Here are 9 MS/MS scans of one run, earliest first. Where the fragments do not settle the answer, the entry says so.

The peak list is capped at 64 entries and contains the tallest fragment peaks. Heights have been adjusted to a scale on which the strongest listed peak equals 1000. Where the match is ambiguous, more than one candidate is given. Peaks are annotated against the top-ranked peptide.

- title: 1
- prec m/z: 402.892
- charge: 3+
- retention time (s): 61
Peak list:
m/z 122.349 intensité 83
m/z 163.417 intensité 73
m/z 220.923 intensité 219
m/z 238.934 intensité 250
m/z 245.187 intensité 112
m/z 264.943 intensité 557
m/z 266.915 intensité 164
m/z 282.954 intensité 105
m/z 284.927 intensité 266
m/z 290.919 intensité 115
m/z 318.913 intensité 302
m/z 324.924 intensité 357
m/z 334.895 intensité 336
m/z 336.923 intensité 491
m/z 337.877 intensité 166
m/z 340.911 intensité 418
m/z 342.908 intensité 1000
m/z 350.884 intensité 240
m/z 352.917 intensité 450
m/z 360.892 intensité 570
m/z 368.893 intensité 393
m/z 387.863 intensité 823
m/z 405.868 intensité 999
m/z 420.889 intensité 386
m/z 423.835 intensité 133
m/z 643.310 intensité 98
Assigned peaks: none made
Likeliest peptide: no reliable match

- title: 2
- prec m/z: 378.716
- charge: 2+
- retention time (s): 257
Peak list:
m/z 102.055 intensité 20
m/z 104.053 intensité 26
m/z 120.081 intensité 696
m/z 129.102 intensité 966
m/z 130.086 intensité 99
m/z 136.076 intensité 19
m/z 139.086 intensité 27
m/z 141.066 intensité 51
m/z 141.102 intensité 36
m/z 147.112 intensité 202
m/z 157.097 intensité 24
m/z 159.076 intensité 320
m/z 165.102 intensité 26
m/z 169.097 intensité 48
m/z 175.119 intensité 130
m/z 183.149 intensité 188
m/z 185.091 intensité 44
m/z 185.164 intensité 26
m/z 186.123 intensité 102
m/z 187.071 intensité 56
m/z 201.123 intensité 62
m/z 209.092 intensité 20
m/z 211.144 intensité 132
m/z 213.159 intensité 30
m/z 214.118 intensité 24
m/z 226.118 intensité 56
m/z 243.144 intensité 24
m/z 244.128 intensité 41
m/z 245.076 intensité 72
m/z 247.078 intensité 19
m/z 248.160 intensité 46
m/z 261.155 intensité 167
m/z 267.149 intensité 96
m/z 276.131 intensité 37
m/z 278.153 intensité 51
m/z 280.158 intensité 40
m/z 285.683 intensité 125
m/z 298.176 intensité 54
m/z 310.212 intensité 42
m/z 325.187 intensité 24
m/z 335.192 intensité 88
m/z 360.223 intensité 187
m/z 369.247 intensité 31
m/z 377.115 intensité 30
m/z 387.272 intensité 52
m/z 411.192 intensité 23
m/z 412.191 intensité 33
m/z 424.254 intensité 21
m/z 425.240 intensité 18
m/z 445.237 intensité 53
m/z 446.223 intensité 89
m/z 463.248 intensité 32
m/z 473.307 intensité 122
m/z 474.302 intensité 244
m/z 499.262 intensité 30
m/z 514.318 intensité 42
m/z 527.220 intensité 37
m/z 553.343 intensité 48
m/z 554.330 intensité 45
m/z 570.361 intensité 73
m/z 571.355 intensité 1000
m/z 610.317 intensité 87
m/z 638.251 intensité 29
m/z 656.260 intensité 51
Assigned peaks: {"147.112": "y1 +K", "261.155": "y2 +N", "360.223": "y3 +V", "473.307": "y4 +I", "570.361": "y5 +P", "285.683": "y5²⁺", "187.071": "b2 +DA", "610.317": "b6", "129.102": "y1-H2O", "130.086": "y1-NH3", "243.144": "y2-H2O", "244.128": "y2-NH3", "159.076": "a2", "310.212": "int(PIV)", "424.254": "int(PIVN)"}
Likeliest peptide: DAPIVNK
Match probability: 85%
Calculated monoisotopic mass: 755.4178 Da
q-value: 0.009

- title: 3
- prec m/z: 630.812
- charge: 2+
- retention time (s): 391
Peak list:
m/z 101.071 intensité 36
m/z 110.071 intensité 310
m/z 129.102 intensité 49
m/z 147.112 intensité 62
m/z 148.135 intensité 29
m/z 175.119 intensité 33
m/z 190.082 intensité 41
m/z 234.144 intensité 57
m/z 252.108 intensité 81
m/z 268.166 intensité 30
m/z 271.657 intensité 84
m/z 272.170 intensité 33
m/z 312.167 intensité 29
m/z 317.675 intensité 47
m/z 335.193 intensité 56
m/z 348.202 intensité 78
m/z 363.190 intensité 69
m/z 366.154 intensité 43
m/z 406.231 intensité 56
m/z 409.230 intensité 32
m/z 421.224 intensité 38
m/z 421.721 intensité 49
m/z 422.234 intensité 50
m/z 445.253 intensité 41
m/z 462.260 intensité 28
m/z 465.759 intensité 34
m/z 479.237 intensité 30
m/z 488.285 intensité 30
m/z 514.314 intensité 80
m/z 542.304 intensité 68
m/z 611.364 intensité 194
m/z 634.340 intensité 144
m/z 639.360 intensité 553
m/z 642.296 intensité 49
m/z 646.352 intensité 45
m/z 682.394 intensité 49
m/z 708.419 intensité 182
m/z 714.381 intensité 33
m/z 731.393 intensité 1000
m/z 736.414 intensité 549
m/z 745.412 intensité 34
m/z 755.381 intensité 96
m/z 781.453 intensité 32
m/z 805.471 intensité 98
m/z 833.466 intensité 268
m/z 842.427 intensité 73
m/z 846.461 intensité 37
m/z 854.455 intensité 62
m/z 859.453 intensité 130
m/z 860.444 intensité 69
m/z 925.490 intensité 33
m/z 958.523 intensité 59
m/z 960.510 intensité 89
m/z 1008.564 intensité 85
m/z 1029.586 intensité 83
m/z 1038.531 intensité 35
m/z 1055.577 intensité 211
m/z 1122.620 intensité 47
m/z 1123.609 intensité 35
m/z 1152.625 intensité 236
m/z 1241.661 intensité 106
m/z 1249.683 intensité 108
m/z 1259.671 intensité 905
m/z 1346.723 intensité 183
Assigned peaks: none made
Likeliest peptide: no reliable match

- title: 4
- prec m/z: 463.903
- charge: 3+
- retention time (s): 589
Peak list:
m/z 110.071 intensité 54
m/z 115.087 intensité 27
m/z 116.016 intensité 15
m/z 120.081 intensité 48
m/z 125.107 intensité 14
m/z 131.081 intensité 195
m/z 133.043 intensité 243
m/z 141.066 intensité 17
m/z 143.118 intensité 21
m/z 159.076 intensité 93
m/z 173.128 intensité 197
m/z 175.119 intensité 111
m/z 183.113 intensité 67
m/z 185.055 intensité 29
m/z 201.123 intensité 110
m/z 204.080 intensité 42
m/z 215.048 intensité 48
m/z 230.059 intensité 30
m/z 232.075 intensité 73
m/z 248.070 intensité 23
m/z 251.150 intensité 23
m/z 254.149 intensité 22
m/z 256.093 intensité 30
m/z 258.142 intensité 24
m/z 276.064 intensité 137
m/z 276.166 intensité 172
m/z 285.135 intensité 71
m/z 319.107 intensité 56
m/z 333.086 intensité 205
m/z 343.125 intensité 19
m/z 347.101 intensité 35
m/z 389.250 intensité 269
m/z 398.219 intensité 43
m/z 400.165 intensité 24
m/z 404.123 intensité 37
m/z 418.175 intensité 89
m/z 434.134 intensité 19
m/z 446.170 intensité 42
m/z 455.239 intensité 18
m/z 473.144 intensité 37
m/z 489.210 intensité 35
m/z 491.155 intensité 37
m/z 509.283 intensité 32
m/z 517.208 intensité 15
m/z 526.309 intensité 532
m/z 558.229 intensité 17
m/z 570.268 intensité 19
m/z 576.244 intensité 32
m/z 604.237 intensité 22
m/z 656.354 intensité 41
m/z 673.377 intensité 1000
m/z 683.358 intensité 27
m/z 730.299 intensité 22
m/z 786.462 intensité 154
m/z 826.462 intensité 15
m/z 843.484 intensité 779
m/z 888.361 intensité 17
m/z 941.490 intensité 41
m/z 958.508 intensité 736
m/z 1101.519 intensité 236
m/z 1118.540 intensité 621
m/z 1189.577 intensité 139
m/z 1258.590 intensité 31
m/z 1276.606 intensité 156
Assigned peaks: none made
Likeliest peptide: none found

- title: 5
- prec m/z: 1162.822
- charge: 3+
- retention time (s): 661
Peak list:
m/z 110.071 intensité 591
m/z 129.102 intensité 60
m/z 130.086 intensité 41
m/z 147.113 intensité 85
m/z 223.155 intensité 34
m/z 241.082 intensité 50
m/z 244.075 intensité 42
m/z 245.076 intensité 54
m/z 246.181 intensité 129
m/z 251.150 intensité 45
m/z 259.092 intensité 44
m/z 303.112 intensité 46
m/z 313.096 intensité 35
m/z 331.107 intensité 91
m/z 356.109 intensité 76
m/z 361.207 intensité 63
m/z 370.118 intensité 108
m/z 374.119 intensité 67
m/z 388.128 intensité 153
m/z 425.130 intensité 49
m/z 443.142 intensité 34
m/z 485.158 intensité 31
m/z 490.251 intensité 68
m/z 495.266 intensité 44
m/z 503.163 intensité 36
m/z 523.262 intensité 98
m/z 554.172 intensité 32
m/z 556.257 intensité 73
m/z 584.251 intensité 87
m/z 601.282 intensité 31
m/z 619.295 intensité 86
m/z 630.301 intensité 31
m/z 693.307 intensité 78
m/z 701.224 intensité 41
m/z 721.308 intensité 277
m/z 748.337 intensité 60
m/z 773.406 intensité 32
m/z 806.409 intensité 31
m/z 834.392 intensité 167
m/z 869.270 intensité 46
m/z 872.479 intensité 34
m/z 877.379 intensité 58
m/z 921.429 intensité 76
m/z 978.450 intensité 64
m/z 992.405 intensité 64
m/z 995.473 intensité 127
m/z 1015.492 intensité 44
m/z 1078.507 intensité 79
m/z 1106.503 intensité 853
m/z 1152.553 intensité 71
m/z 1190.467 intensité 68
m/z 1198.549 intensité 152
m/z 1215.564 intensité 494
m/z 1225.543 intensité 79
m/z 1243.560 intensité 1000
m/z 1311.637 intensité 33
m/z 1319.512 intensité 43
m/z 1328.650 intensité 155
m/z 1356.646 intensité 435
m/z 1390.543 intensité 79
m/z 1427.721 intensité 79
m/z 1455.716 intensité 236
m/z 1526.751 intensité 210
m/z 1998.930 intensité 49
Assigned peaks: none made
Likeliest peptide: unknown

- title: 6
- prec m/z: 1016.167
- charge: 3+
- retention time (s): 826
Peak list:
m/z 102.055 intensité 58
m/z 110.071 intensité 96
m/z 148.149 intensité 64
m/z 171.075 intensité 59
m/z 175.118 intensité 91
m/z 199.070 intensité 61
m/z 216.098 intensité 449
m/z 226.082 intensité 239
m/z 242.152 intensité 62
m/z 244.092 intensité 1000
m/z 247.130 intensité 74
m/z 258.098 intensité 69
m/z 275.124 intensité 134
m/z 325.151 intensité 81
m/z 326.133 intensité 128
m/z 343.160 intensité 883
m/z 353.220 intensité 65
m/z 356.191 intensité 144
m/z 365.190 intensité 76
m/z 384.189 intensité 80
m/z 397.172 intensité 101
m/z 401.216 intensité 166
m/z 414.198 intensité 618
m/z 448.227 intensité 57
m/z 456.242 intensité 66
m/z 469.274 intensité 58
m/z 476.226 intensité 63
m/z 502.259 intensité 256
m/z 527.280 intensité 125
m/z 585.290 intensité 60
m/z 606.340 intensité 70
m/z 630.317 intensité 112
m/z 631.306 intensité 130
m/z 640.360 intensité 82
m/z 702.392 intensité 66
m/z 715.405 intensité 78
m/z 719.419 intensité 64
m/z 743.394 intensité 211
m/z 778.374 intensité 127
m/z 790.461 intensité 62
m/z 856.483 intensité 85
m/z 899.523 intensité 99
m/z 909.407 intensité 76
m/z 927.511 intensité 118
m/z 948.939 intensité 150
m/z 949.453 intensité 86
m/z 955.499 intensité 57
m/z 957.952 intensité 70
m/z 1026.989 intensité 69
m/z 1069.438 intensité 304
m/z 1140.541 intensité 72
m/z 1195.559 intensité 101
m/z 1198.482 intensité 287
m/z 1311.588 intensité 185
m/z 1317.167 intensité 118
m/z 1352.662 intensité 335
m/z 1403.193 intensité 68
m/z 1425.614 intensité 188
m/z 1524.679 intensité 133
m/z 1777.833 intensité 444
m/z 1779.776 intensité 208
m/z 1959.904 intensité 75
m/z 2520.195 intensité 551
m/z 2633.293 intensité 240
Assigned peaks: {"175.118": "y1 +R", "401.216": "y3 +PE", "502.259": "y4 +T", "631.306": "y5 +E", "778.374": "y6 +F", "909.407": "y7 +M", "1069.438": "y8 +C[+57.0215]", "1198.482": "y9 +E", "1311.588": "y10 +L", "1425.614": "y11 +N", "1524.679": "y12 +V", "1777.833": "y15 +PGV", "957.952": "y16²⁺ +H", "2520.195": "y21", "2633.293": "y22 +I", "1317.167": "y22²⁺", "1352.662": "y23²⁺ +A", "244.092": "b2 +NE", "343.160": "b3 +V", "414.198": "b4 +A", "527.280": "b5 +I", "640.360": "b6 +L", "384.189": "y3-NH3", "948.939": "y16-H2O²⁺", "1195.559": "y20-NH3²⁺", "226.082": "b2-H2O", "325.151": "b3-H2O", "326.133": "b3-NH3", "397.172": "b4-NH3", "216.098": "a2", "242.152": "int(LQ)", "247.130": "int(HH-CO)", "275.124": "int(HH)", "353.220": "int(PGVV)", "356.191": "int(LQN)", "365.190": "int(NLH)", "456.242": "int(VNLE)", "469.274": "int(ILQN)", "102.055": "immonium E", "110.071": "immonium H"}
Likeliest peptide: NEVAILQNLHHPGVVNLEC[+57.0215]MFETPER
Match probability: 99%
Calculated monoisotopic mass: 3045.4801 Da
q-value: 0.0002

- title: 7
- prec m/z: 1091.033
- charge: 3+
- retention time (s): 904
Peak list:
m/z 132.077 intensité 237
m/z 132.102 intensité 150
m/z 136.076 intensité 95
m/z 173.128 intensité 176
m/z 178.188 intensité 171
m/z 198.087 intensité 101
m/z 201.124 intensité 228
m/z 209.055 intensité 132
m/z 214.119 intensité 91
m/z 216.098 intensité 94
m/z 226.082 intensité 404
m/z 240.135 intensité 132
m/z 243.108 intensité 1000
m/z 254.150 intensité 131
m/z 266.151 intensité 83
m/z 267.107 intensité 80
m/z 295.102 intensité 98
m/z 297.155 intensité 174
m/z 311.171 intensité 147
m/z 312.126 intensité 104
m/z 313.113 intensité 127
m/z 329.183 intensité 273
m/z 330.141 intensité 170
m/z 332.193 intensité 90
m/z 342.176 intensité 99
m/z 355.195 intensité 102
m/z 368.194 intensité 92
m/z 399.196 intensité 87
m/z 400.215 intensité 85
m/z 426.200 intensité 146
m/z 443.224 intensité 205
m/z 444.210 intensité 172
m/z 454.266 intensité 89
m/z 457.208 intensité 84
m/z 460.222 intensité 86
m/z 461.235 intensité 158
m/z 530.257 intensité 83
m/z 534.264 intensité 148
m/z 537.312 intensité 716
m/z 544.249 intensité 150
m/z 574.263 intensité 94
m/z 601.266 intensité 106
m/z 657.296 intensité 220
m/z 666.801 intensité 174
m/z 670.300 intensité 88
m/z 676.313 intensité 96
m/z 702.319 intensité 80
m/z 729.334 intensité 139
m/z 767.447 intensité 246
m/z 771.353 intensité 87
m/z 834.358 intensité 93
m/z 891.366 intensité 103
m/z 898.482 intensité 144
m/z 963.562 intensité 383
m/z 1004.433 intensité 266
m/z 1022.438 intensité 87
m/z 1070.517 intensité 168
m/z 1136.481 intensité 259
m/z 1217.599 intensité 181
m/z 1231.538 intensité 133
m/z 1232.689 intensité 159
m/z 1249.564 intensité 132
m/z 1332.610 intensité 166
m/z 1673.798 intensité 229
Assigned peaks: none made
Likeliest peptide: unassigned

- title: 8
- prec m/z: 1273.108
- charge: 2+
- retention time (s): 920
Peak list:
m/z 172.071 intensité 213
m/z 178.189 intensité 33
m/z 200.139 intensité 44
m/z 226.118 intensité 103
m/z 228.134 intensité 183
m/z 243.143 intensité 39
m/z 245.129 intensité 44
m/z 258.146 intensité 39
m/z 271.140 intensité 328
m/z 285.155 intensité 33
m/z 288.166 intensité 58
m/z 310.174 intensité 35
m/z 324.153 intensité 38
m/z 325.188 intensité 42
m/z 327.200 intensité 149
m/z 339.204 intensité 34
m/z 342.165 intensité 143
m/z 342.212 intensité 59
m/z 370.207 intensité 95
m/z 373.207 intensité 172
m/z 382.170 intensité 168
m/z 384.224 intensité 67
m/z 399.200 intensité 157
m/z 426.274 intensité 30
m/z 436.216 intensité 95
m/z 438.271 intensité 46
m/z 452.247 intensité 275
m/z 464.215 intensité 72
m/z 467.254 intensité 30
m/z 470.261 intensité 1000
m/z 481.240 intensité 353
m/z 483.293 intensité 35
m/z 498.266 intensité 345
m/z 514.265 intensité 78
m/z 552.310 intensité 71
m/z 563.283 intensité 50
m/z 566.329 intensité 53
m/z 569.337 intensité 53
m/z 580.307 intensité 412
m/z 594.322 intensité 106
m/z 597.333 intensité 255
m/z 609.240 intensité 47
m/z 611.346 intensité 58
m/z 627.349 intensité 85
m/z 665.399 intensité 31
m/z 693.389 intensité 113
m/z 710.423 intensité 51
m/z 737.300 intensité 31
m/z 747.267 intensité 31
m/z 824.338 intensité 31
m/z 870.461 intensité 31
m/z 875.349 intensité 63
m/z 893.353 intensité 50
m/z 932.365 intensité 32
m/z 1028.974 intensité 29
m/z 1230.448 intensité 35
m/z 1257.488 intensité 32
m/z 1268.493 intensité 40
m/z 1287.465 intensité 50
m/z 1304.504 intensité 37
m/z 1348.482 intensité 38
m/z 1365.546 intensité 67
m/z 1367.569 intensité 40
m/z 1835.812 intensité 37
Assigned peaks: none made
Likeliest peptide: not identified

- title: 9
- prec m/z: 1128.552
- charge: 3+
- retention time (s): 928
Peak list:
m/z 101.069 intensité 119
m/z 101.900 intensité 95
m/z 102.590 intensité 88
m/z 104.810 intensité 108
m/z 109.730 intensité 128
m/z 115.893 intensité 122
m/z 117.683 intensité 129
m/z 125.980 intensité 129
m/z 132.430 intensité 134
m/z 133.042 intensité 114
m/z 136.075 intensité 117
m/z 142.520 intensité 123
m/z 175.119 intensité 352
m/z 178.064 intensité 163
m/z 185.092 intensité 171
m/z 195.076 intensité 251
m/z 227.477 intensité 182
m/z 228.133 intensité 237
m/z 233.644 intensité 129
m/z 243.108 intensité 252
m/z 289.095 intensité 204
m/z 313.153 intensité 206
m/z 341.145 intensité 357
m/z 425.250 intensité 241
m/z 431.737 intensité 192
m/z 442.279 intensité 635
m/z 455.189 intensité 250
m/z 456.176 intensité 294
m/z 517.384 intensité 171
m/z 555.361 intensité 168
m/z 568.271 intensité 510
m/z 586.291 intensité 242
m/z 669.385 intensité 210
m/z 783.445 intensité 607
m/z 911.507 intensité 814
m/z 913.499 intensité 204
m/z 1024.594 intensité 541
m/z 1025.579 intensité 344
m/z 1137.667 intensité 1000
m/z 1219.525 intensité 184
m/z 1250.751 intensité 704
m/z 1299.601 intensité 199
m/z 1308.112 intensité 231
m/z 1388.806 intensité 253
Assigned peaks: none made
Likeliest peptide: not identified

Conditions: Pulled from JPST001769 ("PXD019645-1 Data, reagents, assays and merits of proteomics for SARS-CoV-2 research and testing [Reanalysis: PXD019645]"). Proteolysis: trypsin. The instrument in this experiment was Orbitrap Fusion Lumos.